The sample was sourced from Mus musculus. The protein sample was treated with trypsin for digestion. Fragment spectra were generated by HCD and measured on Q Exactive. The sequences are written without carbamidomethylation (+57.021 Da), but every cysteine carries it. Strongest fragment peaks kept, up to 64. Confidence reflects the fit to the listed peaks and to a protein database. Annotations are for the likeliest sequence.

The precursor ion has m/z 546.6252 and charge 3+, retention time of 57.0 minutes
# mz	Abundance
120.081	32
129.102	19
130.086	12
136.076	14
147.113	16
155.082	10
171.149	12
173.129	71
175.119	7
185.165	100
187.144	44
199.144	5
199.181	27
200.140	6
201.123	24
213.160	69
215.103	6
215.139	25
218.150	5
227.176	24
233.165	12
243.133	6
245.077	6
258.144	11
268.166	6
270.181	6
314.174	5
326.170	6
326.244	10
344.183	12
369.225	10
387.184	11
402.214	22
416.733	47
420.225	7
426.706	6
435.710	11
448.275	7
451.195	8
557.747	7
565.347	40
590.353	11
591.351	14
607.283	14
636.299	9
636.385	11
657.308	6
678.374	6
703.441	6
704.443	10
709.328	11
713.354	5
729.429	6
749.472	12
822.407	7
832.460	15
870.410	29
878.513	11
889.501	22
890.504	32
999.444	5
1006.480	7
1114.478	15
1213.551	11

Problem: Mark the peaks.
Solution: {"147.113": "y(1) +K", "218.150": "y(2) +A", "420.225": "y(3) +W[Oxidation]", "636.299": "y(5) +TD", "387.184": "y(6)(2+) +H", "870.410": "y(7) +P", "435.710": "y(7)(2+)", "999.444": "y(8) +E", "1114.478": "y(9) +D", "557.747": "y(9)(2+)", "1213.551": "y(10) +V", "607.283": "y(10)(2+)", "713.354": "y(12)(2+) +LV", "213.160": "b(2) +VL", "326.244": "b(3) +L", "129.102": "y(1)-H2O", "130.086": "y(1)-NH3", "200.140": "y(2)-H2O", "201.123": "y(2)-NH3", "402.214": "y(3)-H2O", "426.706": "y(7)-H2O(2+)", "185.165": "a(2)", "314.174": "int. VVD", "451.195": "int. PHTD"}

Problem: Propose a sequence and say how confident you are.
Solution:
  VLLVVDEPHTDW[Oxidation]AK | very likely, 90%

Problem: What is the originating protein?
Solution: Synapsin-2 (Syn2, Q64332), residues 116 to 129.